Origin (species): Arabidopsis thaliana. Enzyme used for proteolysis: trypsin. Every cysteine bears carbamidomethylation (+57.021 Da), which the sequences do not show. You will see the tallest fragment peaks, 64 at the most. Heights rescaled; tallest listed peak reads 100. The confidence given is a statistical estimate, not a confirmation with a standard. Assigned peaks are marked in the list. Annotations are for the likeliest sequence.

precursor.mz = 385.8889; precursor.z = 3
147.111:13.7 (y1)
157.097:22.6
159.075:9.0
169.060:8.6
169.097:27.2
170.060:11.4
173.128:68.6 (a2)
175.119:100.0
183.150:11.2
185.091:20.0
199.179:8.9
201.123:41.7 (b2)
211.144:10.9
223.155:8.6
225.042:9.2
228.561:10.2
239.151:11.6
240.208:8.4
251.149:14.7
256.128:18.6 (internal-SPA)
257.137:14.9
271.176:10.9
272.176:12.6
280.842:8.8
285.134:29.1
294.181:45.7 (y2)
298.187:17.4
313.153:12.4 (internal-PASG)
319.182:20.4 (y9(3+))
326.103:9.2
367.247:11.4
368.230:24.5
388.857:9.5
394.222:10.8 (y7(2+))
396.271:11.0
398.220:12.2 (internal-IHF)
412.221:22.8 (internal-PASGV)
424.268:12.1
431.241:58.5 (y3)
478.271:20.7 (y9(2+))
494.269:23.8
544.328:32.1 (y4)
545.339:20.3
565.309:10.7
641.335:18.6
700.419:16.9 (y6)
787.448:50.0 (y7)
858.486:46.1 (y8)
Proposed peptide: LSPASGVIHFK
Confidence: 0.50
Runners-up: ISPASGVIHFK (0.50)
The I/L forms fit the peaks equally well.
Observed mass: 1154.645 Da